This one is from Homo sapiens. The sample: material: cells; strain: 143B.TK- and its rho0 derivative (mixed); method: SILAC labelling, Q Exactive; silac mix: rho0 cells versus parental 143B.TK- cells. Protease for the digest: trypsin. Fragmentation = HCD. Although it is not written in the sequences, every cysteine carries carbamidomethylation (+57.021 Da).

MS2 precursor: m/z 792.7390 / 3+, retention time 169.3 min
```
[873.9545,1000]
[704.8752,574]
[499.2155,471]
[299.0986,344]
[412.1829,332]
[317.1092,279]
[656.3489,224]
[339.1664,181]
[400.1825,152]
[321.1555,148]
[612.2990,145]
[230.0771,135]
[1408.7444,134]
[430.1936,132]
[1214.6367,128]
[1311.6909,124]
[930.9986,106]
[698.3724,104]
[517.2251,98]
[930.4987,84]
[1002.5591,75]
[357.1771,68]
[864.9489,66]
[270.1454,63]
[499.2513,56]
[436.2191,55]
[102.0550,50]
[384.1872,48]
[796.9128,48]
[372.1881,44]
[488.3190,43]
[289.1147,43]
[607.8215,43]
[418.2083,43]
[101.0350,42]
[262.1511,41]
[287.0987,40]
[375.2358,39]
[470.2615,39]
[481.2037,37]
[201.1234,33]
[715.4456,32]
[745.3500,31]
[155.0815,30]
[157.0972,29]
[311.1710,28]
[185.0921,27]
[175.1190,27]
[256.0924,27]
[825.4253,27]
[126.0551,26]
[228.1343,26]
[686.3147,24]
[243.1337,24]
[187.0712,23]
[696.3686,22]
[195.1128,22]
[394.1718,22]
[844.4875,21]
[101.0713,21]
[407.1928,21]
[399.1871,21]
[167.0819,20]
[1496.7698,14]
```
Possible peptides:
* [+43.0058]-GESLSLPGPSPPPDGTEQVIISR [confident]
Modified residues: carbamylation on the N-terminus
Formula: C102H166N28O37
Calculated monoisotopic mass: 2375.1969 Da
Matched intensity: 85%
Protein match: Protein Niban 1 (NIBAN1, Q9BZQ8)
Protein's organism: Homo sapiens
Observed mass: 2375.195 Da
Stretches of unproven order: P9-S10, P13-D14, G15-T16, Q18-V19
Peak identities:
873.9545 → y17++
704.8752 → y13++
499.2155 → b5-H2O
299.0986 → b3-H2O
412.1829 → b4-H2O
317.1092 → b3
656.3489 → y12++
339.1664 → int(PGPS)
612.2990 → b6-H2O
230.0771 → b2
1408.7444 → y13
430.1936 → b4
1214.6367 → y11
1311.6909 → y12
930.9986 → y18++ 13C
517.2251 → b5
930.4987 → y18++
1002.5591 → y9
357.1771 → int(EQV)
864.9489 → y17-H2O++
436.2191 → int(PGPSP)
102.0550 → immonium E
796.9128 → y15++
488.3190 → y4
289.1147 → a3
607.8215 → y11++
101.0350 → b1
262.1511 → y2
375.2358 → y3
470.2615 → int(EQVI)
201.1234 → int(SL)
715.4456 → y6
155.0815 → int(PG)
157.0972 → int(PS-CO)
185.0921 → int(PS)
175.1190 → y1
825.4253 → y16++
228.1343 → int(QV)
696.3686 → y13-NH3++
195.1128 → int(PP)
844.4875 → y7
101.0713 → immonium Q
407.1928 → int(PPPD)
167.0819 → int(PS-H2O)